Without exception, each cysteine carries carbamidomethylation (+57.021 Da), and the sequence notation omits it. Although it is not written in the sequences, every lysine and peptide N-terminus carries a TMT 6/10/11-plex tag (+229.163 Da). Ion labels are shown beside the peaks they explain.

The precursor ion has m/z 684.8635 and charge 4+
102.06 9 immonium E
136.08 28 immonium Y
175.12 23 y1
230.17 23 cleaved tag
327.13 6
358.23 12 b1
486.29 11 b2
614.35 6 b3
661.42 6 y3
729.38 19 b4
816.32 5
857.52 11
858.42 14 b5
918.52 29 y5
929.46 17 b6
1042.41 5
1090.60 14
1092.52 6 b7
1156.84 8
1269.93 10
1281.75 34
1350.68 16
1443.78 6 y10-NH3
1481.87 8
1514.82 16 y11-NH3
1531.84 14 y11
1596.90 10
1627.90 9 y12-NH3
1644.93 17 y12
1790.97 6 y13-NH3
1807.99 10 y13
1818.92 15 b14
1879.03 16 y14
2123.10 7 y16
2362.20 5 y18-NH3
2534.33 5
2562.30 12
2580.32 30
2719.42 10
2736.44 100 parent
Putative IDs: {"QQQDEAYLASLRADQEKER": 0.99}
Formula: C110[13C]8H192N32[15N]2O40
Calculated monoisotopic mass: 2735.4244 Da
Error: +0.2 ppm
Share of listed intensity explained: 70%
Cleavages seen: 11 of 18
Species: Homo sapiens
Observed mass: 2735.425 Da
Order not shown by the fragments: A9-D14, Q15-E16, K17-E18

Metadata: Taxon: Homo sapiens. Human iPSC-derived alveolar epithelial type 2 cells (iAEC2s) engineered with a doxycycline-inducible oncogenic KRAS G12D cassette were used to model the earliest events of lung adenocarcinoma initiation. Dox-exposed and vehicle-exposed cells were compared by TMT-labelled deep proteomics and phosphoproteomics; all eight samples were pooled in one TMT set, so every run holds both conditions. Sample conditions: strain: iPSC line with NKX2-1 GFP and SFTPC tdTomato reporters; material: iPSC-derived alveolar epithelial type 2 cells; genotype: doxycycline-inducible KRAS G12D in AAVS1; extract: whole proteome; tmt mix: doxycycline vs vehicle. The proteins were cleaved with trypsin. Acquisition instrument: Q Exactive HF-X. Note that fragments of known charge are reported as if singly charged.